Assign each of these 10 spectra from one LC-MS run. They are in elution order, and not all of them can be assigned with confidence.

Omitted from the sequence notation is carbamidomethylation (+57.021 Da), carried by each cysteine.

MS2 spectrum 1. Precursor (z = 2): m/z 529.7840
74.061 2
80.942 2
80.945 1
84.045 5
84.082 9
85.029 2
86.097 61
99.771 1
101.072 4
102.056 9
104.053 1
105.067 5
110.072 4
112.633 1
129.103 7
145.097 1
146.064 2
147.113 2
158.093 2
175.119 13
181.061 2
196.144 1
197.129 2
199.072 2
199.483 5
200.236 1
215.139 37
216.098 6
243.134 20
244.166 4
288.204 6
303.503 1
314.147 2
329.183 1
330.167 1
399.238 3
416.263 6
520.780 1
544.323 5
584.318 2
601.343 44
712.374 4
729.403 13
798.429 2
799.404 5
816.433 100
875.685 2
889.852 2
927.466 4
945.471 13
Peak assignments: E-H2O immonium 84.045, L/I immonium 86.097, Q immonium 101.072, E immonium 102.056, y1-NH3 158.093, y1 175.119, a2 215.139, int(SQ) 216.098, b2 243.134, y2 288.204, int(QGQ) 314.147, b3 330.167, y3-NH3 399.238, y3 416.263, prec-H2O²⁺ 520.780, y4 544.323, y5-NH3 584.318, y5 601.343, y6-NH3 712.374, y6 729.403, y7-H2O 798.429, y7-NH3 799.404, y7 816.433, y8-H2O 927.466, y8 945.471
Peptide matches:
  LESQGQQLR, 0.99
Theoretical neutral mass: 1057.5516 Da | Source protein: Synaptosomal-associated protein (A0A3Q0KRU9)

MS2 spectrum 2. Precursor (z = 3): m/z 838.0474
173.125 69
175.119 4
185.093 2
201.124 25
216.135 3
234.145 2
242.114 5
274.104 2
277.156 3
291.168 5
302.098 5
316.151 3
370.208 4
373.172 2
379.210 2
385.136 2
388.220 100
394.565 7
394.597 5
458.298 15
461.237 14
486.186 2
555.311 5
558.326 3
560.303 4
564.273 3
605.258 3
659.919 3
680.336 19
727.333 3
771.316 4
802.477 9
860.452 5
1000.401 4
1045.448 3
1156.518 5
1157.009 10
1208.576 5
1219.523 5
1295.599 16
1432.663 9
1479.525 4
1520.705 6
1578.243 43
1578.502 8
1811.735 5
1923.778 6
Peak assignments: b2 201.124, y2-H2O 216.135, y2 234.145, int(PGS) 242.114, y3 291.168, int(DGE) 302.098, b3 316.151, y4-H2O 370.208, b4 373.172, y4 388.220, y6 558.326, y9 860.452, y24²⁺ 1156.518, y13 1208.576, y14 1295.599, y15 1432.663
Peptide matches:
  TVDGETTTTSSHSSSSSNTSGLPGSK, 0.90
Theoretical neutral mass: 2511.1209 Da | Source protein: Putative heat shock protein (G4V8X9)

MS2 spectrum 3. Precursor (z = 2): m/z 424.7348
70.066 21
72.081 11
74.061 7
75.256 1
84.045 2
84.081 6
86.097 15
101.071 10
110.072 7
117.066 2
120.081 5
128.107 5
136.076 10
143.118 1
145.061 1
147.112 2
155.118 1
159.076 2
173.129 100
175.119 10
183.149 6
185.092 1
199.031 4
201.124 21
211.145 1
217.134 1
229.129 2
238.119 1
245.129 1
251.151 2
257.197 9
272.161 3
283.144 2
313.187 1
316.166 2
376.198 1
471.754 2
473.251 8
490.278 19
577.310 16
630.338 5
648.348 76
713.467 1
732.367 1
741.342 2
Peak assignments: P immonium 70.066, V immonium 72.081, a1 74.061, F immonium 120.081, int(AS) 159.076, a2 173.129, y1 175.119, int(SP) 185.092, b2 201.124, int(PF-CO) 217.134, y2-NH3 229.129, int(PF) 245.129, b3 272.161, y6-NH3²⁺ 316.166, y3-NH3 376.198, y4-NH3 473.251, y4 490.278, y5 577.310, y6-H2O 630.338, y6 648.348
Peptide matches:
  TVASPFAR, 0.99
Theoretical neutral mass: 847.4552 Da

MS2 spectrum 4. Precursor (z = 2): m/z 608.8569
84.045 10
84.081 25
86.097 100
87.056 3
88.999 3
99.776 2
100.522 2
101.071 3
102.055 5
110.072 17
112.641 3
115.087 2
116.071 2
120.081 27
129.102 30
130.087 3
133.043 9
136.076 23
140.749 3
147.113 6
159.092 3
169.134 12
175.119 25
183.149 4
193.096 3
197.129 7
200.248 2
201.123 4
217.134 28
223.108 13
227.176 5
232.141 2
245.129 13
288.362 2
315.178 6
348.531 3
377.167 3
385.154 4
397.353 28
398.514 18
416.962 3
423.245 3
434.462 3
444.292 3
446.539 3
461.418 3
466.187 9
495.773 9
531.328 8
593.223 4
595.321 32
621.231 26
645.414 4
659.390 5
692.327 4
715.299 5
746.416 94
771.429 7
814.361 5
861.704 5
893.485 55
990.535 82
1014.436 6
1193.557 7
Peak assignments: Q-NH3 immonium 84.045, L/I immonium 86.097, Q immonium 101.071, F immonium 120.081, y1 175.119, int(SL) 201.123, int(PF-CO) 217.134, b2 227.176, y2 232.141, int(PF) 245.129, y4 444.292, y9²⁺ 495.773, y5 531.328, y6 659.390, y7 746.416, y8 893.485, y9 990.535
Peptide matches:
  ILPFSQSLVGR, 0.99
Theoretical neutral mass: 1215.6976 Da

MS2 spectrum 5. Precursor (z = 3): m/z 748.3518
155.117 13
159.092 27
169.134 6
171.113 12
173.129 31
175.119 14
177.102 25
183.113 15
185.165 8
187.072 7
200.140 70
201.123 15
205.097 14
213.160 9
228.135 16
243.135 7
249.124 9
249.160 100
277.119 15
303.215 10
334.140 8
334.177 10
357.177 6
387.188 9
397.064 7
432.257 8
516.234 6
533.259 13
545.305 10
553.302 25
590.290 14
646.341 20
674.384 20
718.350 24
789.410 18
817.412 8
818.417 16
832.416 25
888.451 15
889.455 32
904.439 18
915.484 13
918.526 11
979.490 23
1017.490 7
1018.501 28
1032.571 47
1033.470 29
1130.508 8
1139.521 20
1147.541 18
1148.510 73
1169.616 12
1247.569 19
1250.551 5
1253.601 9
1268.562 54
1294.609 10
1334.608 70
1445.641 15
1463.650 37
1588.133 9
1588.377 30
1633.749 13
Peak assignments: a2 249.160, y2 303.215, int(GFE) 334.140, b3 334.177, int(GLES) 387.188, y3 432.257, y5 674.384, y6 789.410, y7 904.439, y8 1033.470, y9-H2O 1130.508, y9 1148.510, y10 1247.569, y11 1334.608, y12-H2O 1445.641, y12 1463.650, y14 1633.749
Peptide matches:
  YLGFEGLESVDEDDELERK, 0.99
Theoretical neutral mass: 2242.0277 Da | Source protein: non-specific serine/threonine protein kinase (G4VIN1)

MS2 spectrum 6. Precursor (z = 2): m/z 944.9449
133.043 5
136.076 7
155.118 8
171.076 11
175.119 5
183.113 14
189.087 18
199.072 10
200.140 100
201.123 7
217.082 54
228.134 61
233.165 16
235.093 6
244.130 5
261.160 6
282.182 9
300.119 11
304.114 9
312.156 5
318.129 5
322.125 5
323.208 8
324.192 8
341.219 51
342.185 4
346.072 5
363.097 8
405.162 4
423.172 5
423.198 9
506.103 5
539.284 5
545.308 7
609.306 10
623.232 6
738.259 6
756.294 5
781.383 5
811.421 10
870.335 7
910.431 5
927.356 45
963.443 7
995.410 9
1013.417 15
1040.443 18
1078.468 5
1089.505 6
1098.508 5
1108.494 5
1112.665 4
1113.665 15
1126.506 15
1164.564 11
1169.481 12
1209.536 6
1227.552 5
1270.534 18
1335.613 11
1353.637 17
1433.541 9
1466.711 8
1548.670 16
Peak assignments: Y immonium 136.076, int(TS-H2O) 171.076, int(LS-H2O) 183.113, int(TS) 189.087, a2 200.140, int(LS) 201.123, y2-H2O 217.082, b2 228.134, int(FL-CO) 233.165, y2 235.093, int(DK) 244.130, int(FL) 261.160, int(TSE-H2O) 300.119, y3-H2O 304.114, int(TSE) 318.129, y3 322.125, b3-H2O 323.208, b3-NH3 324.192, b3 341.219, y4-H2O 405.162, y4 423.172, b5-H2O 539.284, y7 811.421, b8 963.443, b9 1078.468, y9 1089.505, b11-H2O 1335.613, b11 1353.637, b12 1466.711, y13 1548.670
Peptide matches:
  NLLSEENYDKFLTSES, 0.99
Theoretical neutral mass: 1887.8738 Da | Source protein: Glycine cleavage system H protein (A0A3Q0KRX6)

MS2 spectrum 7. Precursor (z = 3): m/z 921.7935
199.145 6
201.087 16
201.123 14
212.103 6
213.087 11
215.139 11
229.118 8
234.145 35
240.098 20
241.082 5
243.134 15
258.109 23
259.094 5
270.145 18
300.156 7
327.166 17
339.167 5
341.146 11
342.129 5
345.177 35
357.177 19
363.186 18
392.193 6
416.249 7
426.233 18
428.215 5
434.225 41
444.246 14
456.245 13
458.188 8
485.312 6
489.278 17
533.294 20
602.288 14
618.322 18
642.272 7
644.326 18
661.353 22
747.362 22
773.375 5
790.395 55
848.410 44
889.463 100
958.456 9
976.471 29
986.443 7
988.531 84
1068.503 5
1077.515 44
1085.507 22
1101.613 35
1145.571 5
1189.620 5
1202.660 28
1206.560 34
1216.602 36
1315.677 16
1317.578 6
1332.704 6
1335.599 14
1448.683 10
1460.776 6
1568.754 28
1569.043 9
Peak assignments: b2 201.123, int(EAV) 300.156, y4 489.278, y5 618.322, y6 747.362, y7 848.410, y8-H2O 958.456, y8 976.471, y9 1077.515, b10 1145.571, y10 1206.560, b11 1216.602, b12 1315.677, y11-H2O 1317.578, y11 1335.599, y12 1448.683
Peptide matches:
  SLESQKTELEAVLEETQTEESNLR, 0.98
Theoretical neutral mass: 2762.3458 Da | Source protein: Paramyosin (A0A3Q0KEE5)
Probable second peptide in the scan: STVGVAEESGSVAEQETLVVEQVAESK (3+), giving y2 234.145, b4 345.177, y3 363.186, y4 434.225, b5 444.246, y5 533.294, b7 644.326, y6 661.353, y7 790.395, y8 889.463, y9 988.531, y10 1101.613, y11 1202.660

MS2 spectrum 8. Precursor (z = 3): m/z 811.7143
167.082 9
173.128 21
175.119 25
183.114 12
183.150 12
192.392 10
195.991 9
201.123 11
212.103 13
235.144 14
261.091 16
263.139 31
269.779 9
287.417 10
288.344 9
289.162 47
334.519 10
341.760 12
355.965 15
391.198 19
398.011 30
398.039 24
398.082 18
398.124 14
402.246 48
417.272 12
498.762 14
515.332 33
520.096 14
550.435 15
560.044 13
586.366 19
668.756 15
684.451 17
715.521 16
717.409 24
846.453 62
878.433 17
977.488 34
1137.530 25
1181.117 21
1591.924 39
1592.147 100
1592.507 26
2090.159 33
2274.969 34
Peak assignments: y1 175.119, a2 235.144, b2 263.139, y3 289.162, y4 402.246, y5 515.332, y6 586.366, y7 717.409, y8 846.453, y9 977.488, y10 1137.530
Peptide matches:
  VYYPNAIESTASCMEMAIIGGR, 0.90
Theoretical neutral mass: 2432.1174 Da | Source protein: Prenylcys_lyase domain-containing protein (A0A3Q0KKU2)

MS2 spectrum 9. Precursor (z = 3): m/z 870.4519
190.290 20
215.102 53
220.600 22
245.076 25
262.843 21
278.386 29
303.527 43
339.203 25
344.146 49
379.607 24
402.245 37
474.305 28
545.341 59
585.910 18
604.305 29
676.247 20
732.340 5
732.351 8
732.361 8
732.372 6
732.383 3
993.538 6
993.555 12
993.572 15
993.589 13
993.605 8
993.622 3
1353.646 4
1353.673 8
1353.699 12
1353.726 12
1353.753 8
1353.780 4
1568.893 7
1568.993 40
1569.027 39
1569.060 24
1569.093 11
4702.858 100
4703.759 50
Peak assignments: b2 215.102, b3 344.146, y4 474.305, y5 545.341, y9 993.572
Peptide matches:
  VDEITDGISQSLTEQFTTVASIVR, 0.60
  something else, 0.40

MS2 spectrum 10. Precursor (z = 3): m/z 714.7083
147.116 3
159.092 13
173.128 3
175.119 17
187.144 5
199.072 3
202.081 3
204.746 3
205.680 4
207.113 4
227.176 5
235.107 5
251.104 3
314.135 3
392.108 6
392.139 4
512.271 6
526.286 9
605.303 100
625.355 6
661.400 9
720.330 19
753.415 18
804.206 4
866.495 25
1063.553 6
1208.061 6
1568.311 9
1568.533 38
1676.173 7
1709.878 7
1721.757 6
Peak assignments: y1 175.119, int(SN) 202.081, int(LL) 227.176, int(PSE) 314.135, int(PSEVV) 512.271, b5 526.286, y5 605.303, b6 625.355, y6 720.330, b7 753.415, b8 866.495
Peptide matches:
  LPSEVVQLLESNIDPFADR, 0.90
Theoretical neutral mass: 2141.1004 Da

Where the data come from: The sample under study is from Schistosoma mansoni. The study maps the proteins of the esophagus and gut of adult Schistosoma mansoni to find vaccine candidates targeted by protective immunity. Dissected esophageal fragments and male heads were compared by shotgun proteomics with the posterior third of the male body, used as a reference proteome for relative quantification. Sample conditions: material: esophageal fragment; time: adult, 45 days after mouse infection. The protease used was trypsin.